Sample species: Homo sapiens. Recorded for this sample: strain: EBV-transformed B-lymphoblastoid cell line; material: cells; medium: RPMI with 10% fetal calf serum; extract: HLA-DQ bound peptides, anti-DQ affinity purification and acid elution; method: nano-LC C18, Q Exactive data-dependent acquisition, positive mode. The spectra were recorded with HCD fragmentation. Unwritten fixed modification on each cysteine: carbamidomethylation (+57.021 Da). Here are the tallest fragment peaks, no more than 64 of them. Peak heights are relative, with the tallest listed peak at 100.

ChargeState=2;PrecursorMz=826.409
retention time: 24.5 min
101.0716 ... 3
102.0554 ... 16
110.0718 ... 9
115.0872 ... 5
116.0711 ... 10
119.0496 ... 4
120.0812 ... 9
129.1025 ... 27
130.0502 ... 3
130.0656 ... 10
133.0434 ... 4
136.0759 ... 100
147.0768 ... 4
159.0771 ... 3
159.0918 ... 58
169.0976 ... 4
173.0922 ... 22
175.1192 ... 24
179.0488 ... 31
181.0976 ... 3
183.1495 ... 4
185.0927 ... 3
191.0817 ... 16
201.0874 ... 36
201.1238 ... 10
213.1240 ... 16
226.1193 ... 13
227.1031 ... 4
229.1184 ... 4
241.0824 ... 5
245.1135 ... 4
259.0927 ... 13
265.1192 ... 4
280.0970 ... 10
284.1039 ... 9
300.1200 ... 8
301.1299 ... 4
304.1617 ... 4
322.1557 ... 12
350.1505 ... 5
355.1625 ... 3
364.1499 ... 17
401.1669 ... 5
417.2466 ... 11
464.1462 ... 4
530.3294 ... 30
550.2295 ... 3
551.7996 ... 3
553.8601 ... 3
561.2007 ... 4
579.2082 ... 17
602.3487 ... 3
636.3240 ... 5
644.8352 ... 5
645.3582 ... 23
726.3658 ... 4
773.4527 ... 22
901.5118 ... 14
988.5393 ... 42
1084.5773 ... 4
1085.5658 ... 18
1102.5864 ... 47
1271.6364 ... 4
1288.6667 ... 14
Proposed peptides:
- AEYWNSQKDLLER (0.80)
- AEYWNSQKDILER (0.15)
Peak identities (best match): 101.0716 -> immonium Q, 102.0554 -> immonium E, 136.0759 -> immonium Y, 159.0918 -> immonium W, 173.0922 -> a2, 175.1192 -> y1, 201.0874 -> b2, 201.1238 -> internal-DL-CO, 229.1184 -> internal-DL, 301.1299 -> internal-WN, 304.1617 -> y2, 322.1557 -> internal-YW-CO, 350.1505 -> internal-YW, 364.1499 -> b3, 417.2466 -> y3, 530.3294 -> y4, 550.2295 -> b4, 551.7996 -> y9++, 636.3240 -> y10-NH3++, 644.8352 -> y10++, 645.3582 -> y5, 726.3658 -> y11++, 773.4527 -> y6, 901.5118 -> y7, 988.5393 -> y8, 1084.5773 -> y9-H2O, 1085.5658 -> y9-NH3, 1102.5864 -> y9, 1271.6364 -> y10-NH3, 1288.6667 -> y10